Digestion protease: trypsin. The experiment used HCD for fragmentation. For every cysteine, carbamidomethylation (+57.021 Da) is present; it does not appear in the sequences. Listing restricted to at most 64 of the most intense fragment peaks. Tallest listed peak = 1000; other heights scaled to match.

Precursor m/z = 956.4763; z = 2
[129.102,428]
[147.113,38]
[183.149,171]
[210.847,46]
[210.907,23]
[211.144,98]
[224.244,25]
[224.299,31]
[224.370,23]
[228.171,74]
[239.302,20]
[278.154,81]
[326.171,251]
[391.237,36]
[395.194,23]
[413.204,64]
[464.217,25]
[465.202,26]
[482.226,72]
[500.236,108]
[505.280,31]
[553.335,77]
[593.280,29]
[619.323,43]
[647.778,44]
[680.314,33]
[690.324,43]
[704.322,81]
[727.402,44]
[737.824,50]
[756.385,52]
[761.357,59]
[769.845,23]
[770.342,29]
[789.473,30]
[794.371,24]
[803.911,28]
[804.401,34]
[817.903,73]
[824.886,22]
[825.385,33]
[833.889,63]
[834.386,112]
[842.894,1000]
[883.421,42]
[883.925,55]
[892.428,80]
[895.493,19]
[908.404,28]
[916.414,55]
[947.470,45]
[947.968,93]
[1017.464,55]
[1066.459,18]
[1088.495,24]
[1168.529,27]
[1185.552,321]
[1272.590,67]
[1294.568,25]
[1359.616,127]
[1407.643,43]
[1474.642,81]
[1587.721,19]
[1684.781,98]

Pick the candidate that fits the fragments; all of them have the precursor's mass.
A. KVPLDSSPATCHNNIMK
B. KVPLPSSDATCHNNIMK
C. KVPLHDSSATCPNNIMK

A, sequence KVPLDSSPATCHNNIMK.

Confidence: firm, 99%
Fragment annotation:
129.102 → y1-18
147.113 → y1
211.144 → b2-17
228.171 → b2
278.154 → y2
326.171 → int PLD
391.237 → y3
413.204 → int PLDS
500.236 → int PLDSS
505.280 → y4
553.335 → b5
593.280 → y10^2+
619.323 → y5
680.314 → y12^2+
727.402 → b7
737.824 → y13^2+
756.385 → y6
761.357 → b14^2+
794.371 → y14^2+
817.903 → b15^2+
833.889 → y15-18^2+
834.386 → y15-17^2+
842.894 → y15^2+
883.421 → b16^2+
883.925 → b16^2+ 13C
892.428 → y16^2+
895.493 → b9
916.414 → y7
947.470 → parent-18^2+
947.968 → parent-17^2+
1017.464 → y8
1088.495 → y9
1168.529 → y10-17
1185.552 → y10
1272.590 → y11
1359.616 → y12
1474.642 → y13
1587.721 → y14
1684.781 → y15